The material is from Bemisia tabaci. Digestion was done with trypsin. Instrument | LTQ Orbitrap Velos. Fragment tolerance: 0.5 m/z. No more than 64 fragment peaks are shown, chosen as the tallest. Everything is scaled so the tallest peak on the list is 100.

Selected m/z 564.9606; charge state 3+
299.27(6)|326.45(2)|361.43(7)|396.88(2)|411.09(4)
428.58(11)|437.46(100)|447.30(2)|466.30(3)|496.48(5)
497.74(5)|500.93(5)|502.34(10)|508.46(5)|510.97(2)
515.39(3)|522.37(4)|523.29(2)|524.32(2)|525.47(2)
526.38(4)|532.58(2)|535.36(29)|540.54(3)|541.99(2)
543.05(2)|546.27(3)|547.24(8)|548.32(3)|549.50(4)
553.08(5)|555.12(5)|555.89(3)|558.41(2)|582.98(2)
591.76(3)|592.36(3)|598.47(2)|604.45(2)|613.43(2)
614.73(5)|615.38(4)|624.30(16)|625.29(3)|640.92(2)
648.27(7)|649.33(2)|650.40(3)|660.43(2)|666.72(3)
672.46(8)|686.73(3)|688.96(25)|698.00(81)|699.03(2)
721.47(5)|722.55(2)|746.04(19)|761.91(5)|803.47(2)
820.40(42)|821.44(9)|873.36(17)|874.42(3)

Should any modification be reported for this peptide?
No.

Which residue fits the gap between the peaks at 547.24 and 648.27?
The two peaks differ by 101.03; this matches threonine (T), residue mass 101.05.

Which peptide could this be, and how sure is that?
GLQPDIPVPQTWGER (prob. 0.99)

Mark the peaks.
b3 299.27, y7^2 437.46, y9^2 535.36, y4 547.24, y4 13C 548.32, y10^2 591.76, b6 624.30, b6 13C 625.29, y5 648.27, y12-H2O^2 688.96, y12^2 698.00, b7 721.47, b7 13C 722.55, y13^2 761.91, b8 820.40, b8 13C 821.44, y7 873.36, y7 13C 874.42

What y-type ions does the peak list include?
y4, y5, y7, y9, y10, y12 and y13.